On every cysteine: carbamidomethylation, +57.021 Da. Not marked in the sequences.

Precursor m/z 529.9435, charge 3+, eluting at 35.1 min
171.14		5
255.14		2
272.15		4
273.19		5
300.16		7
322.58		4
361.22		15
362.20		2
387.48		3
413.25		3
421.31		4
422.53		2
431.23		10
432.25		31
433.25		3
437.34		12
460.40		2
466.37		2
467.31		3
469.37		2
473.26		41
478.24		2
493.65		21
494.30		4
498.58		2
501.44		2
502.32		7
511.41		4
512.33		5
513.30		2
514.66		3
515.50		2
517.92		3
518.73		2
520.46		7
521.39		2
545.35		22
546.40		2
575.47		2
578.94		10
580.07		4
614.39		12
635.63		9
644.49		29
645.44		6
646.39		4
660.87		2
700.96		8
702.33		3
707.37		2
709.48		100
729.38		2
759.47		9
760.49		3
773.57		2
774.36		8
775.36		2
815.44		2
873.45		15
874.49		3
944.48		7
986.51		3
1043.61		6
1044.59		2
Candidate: AVPPYESAEVLAWR
Chance of being right: 99%
Monoisotopic mass: 1586.8093 Da
Intensity explained: 52%
Bonds covered: 7 of 13
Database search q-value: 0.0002
Protein's organism: Mycobacterium tuberculosis
Precursor neutral mass: 1586.809 Da
Peak annotations:
171.14		5 "b_2"
255.14		2 "?"
272.15		4 "?"
273.19		5 "y_4(2+)"
300.16		7 "?"
322.58		4 "?"
361.22		15 "y_2"
362.20		2 "y_2 iso1"
387.48		3 "?"
413.25		3 "?"
421.31		4 "?"
422.53		2 "?"
431.23		10 "?"
432.25		31 "y_3"
433.25		3 "y_3 iso1"
437.34		12 "?"
460.40		2 "?"
466.37		2 "?"
467.31		3 "?"
469.37		2 "?"
473.26		41 "?"
478.24		2 "?"
493.65		21 "?"
494.30		4 "?"
498.58		2 "?"
501.44		2 "?"
502.32		7 "?"
511.41		4 "?"
512.33		5 "?"
513.30		2 "?"
514.66		3 "?"
515.50		2 "?"
517.92		3 "?"
518.73		2 "?"
520.46		7 "?"
521.39		2 "?"
545.35		22 "y_4"
546.40		2 "y_4 iso1"
575.47		2 "?"
578.94		10 "b_11(2+)"
580.07		4 "?"
614.39		12 "b_12(2+)"
635.63		9 "?"
644.49		29 "y_5"
645.44		6 "y_5 iso1"
646.39		4 "?"
660.87		2 "y_11(2+)"
700.96		8 "?"
702.33		3 "?"
707.37		2 "?"
709.48		100 "y_12(2+)"
729.38		2 "?"
759.47		9 "?"
760.49		3 "?"
773.57		2 "y_6"
774.36		8 "?"
775.36		2 "?"
815.44		2 "b_8"
873.45		15 "?"
874.49		3 "?"
944.48		7 "b_9"
986.51		3 "?"
1043.61		6 "b_10"
1044.59		2 "b_10 iso1"

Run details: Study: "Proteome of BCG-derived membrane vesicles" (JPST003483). The sample under study is from Mycobacterium tuberculosis variant bovis BCG. Conditions of this sample: strain: BCG; material: membrane vesicles; extract: SDS-PAGE in-gel tryptic digest. Proteolysis: trypsin. Run on LTQ Orbitrap Velos Pro. MS2 resolution: low (0.5 m/z tolerance).